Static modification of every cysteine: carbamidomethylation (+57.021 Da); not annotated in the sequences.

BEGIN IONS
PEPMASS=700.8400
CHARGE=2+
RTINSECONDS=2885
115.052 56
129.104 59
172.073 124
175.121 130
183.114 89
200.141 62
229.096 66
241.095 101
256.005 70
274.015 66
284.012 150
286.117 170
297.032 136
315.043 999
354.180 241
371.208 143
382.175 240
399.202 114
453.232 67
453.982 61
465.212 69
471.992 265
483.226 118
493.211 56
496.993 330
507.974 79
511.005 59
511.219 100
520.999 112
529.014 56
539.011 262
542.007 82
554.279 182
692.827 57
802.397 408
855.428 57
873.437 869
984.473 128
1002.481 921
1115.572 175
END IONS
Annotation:
y1 175.121
y3 453.232
y4 554.279
y6 802.397
y7 873.437
y8 1002.481
y9 1115.572
b2 115.052
b3 172.073
b4 286.117
b5 399.202
y7-H2O 855.428
y8-H2O 984.473
b5-NH3 382.175
b6-NH3 511.219
a5 371.208
internal GGN 229.096
Possible sequences:
- GGGNLEATFTFMR	0.99
Intensity explained: 52%
Species: Homo sapiens
Precursor neutral mass: 1399.665 Da

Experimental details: The biological material was derived from Homo sapiens. Fragmentation | HCD.